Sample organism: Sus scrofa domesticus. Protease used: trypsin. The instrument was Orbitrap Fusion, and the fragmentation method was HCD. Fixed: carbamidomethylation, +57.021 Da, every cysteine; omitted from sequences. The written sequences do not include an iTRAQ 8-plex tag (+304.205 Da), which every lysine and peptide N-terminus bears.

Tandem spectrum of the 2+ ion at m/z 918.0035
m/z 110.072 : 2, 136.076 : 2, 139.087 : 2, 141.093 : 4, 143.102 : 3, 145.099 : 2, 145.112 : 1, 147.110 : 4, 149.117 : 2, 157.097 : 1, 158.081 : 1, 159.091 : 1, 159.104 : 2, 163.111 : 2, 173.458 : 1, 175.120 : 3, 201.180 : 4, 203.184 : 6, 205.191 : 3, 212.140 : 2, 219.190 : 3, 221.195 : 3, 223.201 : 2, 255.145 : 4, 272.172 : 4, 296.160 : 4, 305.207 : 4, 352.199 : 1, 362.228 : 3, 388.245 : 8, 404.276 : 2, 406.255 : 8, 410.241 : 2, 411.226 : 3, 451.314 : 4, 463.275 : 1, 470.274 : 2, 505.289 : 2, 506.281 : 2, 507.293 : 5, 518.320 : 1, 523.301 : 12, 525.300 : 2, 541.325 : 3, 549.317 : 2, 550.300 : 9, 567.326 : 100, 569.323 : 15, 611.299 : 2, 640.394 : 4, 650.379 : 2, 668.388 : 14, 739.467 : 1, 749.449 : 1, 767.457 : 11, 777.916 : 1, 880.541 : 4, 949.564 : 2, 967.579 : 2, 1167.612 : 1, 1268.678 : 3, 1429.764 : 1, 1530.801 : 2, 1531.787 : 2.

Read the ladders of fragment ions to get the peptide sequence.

The precursor appears at m/z 918.0035 with charge 2+; its neutral mass is 1833.992 Da.

y ladder as read from the C-terminus, with water plus a proton (19.018) as the base:
y1 175.120: +156.102 = R
y2 272.172: +97.052 = P
y4 470.274: +198.102 = perhaps P + T (order unknown)
y5 567.326: +97.052 = P
y(n) 1167.612: +600.286 = unidentified residues
Last y ion to whole peptide (MH+): 667.39 = unidentified residues

b series, read from the N-terminus, beginning at a proton (1.007):
b1 406.255: +405.248 = T with the terminal +304.21
b2 569.323: +163.068 = Y
b3 668.388: +99.065 = V
b4 767.457: +99.069 = V
b5 880.541: +113.084 = L/I
b6 967.579: +87.038 = S
b8 1268.678: +301.099 = perhaps D + W (order unknown)

Reading, N- to C-terminus: TYVVLS[301.099]P[198.102]PR (unresolved stretches are given as masses). L stands for leucine or isoleucine, which have the same mass.

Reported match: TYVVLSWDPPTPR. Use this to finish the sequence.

- WD: calculated 301.106, observed 301.099
- PT: calculated 198.100, observed 198.102
The peptide's calculated mass is 1833.993 Da.

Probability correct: 0.99
Annotation: Imm-Y = 136.08; Imm-W = 159.09; y1 = 175.12; y2-NH3 = 255.15; y2 = 272.17; PPT internal = 296.16; b1 = 406.26; y4 = 470.27; a2 = 541.33; y5-H2O = 549.32; y5-NH3 = 550.30; y5 = 567.33; b2 = 569.32; a3 = 640.39; b3-H2O = 650.38; b3 = 668.39; a4 = 739.47; b4-H2O = 749.45; b4 = 767.46; b5 = 880.54; b6-H2O = 949.56; b6 = 967.58; y10 = 1167.61; b8 = 1268.68; y12 = 1429.76